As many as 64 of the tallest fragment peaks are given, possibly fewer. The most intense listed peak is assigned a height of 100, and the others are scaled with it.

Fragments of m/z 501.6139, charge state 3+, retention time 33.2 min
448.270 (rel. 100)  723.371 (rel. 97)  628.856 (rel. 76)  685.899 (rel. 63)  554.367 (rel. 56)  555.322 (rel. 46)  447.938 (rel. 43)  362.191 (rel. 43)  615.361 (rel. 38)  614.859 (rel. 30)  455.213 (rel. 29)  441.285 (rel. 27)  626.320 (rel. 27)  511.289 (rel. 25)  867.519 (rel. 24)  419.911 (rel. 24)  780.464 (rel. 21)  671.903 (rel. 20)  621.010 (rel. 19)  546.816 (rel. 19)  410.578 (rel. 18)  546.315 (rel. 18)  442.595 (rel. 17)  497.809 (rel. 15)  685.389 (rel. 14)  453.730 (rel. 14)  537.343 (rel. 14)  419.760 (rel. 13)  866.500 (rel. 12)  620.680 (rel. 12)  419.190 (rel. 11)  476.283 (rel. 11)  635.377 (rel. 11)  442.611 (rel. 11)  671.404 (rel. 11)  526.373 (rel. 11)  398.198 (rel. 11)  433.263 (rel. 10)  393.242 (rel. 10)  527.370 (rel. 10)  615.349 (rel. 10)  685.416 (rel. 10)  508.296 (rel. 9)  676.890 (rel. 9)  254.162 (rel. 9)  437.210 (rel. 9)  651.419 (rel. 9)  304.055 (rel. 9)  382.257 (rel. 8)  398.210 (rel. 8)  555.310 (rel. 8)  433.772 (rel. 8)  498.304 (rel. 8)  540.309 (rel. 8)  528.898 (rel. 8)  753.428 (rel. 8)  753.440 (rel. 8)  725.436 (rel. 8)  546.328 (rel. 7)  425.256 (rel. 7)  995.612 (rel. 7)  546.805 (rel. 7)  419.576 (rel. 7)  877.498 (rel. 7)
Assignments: 398.198 y3 +EIH, 511.289 y4 +L, 626.320 y5 +D, 723.371 y6 +P, 362.191 y6²⁺, 441.285 b4, 554.367 b5 +L, 651.419 b6 +P, 780.464 b7 +E, 877.498 b8 +P, 537.343 b5-NH3, 526.373 a5, 455.213 int. EPDL
Hits:
* KALQLPEPDLEIH (confidence 99%)
Error: +3.9 ppm | Intensity explained: 29% | Species: Mus musculus | Neutral mass: 1501.820 Da

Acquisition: The sample derives from Mus musculus. Experimental condition: material: liver; extract: endogenous peptide extract. No enzymatic digestion preceded the measurement of these peptides. Instrument used: timsTOF HT.